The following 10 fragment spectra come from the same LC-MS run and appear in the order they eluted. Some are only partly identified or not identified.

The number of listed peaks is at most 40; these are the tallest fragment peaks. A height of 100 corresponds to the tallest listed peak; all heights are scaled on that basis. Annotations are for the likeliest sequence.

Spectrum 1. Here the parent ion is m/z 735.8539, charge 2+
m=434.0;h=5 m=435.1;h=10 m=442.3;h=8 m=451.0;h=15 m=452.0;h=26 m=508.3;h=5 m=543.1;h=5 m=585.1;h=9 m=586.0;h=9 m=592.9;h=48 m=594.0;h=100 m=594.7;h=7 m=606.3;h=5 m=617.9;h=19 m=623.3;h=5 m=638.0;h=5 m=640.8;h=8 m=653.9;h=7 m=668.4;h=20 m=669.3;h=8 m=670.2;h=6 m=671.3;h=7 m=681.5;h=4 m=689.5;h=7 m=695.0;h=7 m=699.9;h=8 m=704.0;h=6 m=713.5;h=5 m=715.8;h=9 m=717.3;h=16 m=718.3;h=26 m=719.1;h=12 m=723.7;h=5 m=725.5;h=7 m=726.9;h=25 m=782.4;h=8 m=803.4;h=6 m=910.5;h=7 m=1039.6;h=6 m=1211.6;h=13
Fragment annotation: 442.3 [y4], 668.4 [y6], 782.4 [y7], 910.5 [y8], 1039.6 [y9], 1211.6 [y11], 606.3 [y11++], 803.4 [b7], 543.1 [b5-H2O], 671.3 [b6-H2O], 726.9 [prec-H2O++], 669.3 [y6 isotope]
Call: MQTAEQNPEGPIR (prob. 99%)
Chemical formula: C60H99N19O22S

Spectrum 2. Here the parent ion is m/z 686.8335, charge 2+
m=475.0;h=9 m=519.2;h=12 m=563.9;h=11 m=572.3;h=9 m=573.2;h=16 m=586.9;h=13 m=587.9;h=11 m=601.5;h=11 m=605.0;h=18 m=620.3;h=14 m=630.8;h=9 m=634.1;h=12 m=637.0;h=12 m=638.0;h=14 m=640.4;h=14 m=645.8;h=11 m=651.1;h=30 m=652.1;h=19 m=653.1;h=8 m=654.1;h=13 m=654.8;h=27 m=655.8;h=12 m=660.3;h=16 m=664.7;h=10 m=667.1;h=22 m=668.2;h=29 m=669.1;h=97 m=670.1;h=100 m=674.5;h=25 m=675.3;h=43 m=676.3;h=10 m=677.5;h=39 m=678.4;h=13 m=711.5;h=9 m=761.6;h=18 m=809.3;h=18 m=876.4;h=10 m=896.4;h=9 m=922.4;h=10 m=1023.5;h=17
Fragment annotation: 651.1 [y5], 809.3 [y7], 922.4 [y8], 1023.5 [y9], 677.5 [prec-H2O++]
Call: SYVTLSAEYDPK (prob. 90%)
Chemical formula: C62H93N13O22

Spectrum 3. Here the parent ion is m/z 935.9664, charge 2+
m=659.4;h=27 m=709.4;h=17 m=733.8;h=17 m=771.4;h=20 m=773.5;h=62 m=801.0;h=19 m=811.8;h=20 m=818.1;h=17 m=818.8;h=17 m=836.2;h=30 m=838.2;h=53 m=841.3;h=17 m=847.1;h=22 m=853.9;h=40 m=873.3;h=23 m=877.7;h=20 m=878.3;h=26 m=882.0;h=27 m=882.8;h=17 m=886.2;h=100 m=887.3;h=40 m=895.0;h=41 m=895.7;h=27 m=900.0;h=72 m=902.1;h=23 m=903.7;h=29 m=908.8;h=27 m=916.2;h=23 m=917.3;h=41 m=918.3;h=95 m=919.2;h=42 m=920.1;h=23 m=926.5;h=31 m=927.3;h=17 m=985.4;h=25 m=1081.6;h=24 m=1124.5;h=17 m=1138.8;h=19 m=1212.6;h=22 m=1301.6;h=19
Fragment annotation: 659.4 [y6], 773.5 [y7], 801.0 [y15++], 771.4 [b8], 1212.6 [b12], 886.2 [y8 or b9], 985.4 [b10 or y9], 926.5 [prec-H2O++]
Call: AQALDSNADVINGQIDAR (prob. 90%)
Chemical formula: C76H127N25O30

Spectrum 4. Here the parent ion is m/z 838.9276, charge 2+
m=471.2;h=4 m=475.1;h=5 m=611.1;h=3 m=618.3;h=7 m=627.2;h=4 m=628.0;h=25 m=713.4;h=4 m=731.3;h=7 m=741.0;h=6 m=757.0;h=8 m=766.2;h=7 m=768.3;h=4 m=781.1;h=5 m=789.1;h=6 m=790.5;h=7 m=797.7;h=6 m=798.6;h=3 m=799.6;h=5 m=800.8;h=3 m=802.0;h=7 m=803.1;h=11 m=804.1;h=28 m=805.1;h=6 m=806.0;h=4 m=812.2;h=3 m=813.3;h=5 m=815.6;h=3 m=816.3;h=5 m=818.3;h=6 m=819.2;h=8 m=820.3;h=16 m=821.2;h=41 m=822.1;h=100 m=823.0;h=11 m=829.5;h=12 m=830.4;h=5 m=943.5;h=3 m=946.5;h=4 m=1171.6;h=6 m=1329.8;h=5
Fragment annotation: 618.3 [y5], 731.3 [y6], 943.5 [y8], 1329.8 [y12], 946.5 [b9], 713.4 [y6-H2O], 816.3 [b8-NH3], 829.5 [prec-H2O++]
Call: FAESANNVIIEEVNK (prob. 90%)
Chemical formula: C73H117N19O26

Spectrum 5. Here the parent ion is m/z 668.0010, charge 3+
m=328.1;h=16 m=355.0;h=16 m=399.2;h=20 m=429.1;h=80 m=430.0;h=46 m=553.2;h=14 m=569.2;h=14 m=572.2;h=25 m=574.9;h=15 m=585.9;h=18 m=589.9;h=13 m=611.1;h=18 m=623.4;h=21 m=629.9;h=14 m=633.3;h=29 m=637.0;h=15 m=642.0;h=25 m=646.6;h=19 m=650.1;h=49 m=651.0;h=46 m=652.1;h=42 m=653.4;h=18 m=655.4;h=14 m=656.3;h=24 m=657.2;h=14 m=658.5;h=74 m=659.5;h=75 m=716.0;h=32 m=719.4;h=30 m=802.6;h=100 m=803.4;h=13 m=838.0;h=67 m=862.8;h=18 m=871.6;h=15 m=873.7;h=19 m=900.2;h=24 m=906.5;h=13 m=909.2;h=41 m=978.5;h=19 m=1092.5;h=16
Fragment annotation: 572.2 [y6], 719.4 [y7], 802.6 [y15++], 838.0 [y16++], 873.7 [y17++], 909.2 [y18++], 328.1 [b4], 399.2 [b5], 716.0 [b14++], 871.6 [b17++], 633.3 [b13-H2O++], 900.2 [b18++ or y18-H2O++]
Call: GQAAAPSIEDQSQFPTLGGK (prob. 90%)
Chemical formula: C86H136N24O31

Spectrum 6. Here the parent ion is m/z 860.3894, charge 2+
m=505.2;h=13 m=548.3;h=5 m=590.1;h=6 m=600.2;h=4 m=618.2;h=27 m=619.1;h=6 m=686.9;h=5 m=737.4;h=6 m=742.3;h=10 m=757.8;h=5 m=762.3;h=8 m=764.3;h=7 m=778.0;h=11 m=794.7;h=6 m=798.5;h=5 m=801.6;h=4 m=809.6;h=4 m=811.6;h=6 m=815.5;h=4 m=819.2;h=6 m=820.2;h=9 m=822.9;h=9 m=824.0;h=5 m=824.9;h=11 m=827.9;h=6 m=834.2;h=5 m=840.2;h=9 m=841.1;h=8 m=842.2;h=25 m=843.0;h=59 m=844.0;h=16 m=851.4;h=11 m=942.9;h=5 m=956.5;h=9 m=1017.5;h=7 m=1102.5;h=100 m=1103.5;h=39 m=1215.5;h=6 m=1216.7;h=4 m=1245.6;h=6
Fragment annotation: 548.3 [y5], 764.3 [y7], 1102.5 [y11], 737.4 [y14++], 505.2 [b4], 618.2 [b5], 956.5 [b9], 600.2 [b5-H2O], 590.1 [a5], 851.4 [prec-H2O++], 619.1 [b5 isotope], 1103.5 [y11 isotope]
Call: DMEEIPAAVTDASENK (prob. 90%)
Chemical formula: C70H114N18O30S

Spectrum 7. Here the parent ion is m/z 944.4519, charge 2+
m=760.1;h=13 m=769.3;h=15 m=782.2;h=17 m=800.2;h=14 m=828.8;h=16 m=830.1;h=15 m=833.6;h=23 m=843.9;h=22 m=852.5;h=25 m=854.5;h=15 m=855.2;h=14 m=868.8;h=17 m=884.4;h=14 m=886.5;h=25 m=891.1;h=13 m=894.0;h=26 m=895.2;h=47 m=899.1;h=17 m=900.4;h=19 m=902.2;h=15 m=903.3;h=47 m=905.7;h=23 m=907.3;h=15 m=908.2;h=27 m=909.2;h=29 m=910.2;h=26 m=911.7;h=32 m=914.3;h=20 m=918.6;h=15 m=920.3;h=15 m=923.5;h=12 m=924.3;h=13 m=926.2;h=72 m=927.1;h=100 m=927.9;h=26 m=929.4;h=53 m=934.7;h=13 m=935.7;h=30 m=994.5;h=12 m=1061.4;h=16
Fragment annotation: 907.3 [y7], 994.5 [y8], 935.7 [prec-H2O++]
Call: NSVSGSGGTFSFNNLFPR (prob. 60%); something else (prob. 40%)

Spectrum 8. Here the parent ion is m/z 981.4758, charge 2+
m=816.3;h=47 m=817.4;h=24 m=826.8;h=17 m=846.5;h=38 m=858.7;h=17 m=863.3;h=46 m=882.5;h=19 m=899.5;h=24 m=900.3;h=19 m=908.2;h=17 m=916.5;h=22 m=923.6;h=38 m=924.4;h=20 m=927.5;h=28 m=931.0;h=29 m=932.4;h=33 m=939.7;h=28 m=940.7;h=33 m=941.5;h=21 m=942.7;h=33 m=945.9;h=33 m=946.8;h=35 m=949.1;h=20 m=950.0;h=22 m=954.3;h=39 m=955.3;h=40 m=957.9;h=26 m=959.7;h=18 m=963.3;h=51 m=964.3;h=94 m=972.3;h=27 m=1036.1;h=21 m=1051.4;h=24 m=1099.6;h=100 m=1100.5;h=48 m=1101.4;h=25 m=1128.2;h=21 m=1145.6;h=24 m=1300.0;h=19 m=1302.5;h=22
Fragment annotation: 816.3 [y8], 1099.6 [y10], 863.3 [b8], 972.3 [prec-H2O++], 817.4 [y8 isotope], 1100.5 [y10 isotope]
Call: GVIDFDSEPWPVISDSAK (prob. 60%); something else (prob. 40%)

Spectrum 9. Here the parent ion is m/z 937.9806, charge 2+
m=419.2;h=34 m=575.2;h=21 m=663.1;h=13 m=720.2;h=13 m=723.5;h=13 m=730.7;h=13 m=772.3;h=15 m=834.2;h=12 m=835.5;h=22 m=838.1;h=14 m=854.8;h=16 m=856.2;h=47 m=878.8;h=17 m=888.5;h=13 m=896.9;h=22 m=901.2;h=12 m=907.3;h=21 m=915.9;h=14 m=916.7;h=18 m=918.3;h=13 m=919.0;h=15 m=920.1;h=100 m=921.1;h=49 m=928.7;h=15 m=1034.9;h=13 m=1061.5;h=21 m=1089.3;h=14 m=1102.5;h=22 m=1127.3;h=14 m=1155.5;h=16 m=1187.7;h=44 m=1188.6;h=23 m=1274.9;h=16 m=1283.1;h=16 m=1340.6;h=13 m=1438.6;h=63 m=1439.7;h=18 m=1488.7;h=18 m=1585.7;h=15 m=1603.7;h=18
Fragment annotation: 419.2 [y3], 835.5 [y7], 1061.5 [y9], 1488.7 [y12], 1155.5 [b10], 1603.7 [b14], 1438.6 [b13-H2O], 1585.7 [b14-H2O], 1439.7 [b13-H2O isotope]
Call: SDALYTYILDTTVFPR (prob. 90%)
Chemical formula: C87H131N19O27

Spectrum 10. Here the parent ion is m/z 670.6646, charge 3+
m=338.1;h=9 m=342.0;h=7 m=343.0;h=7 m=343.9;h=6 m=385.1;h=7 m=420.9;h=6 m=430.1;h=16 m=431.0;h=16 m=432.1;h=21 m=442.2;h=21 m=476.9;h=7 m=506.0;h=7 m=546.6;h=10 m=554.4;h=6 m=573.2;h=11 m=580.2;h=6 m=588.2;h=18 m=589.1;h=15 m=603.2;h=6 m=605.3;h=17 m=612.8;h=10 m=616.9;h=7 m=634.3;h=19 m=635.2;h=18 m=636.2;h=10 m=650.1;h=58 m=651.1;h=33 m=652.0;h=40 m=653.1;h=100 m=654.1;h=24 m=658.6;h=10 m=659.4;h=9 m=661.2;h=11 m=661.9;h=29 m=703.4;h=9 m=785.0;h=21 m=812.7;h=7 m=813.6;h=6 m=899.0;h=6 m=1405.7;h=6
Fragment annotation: 385.1 [y3], 442.2 [y4], 605.3 [y5], 580.2 [y10++], 661.9 [y11++], 546.6 [b9++], 603.2 [b10++], 1405.7 [b12], 703.4 [b12++], 785.0 [b13++], 653.1 [y11-H2O++]
Call: TNEDDLYQILAEYGPLR (prob. 90%)
Chemical formula: C89H136N22O31

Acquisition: The peptides come from proteins digested with trypsin. Fragmentation was carried out by CID. Fragments were measured at unit resolution, so match them within 0.5 m/z.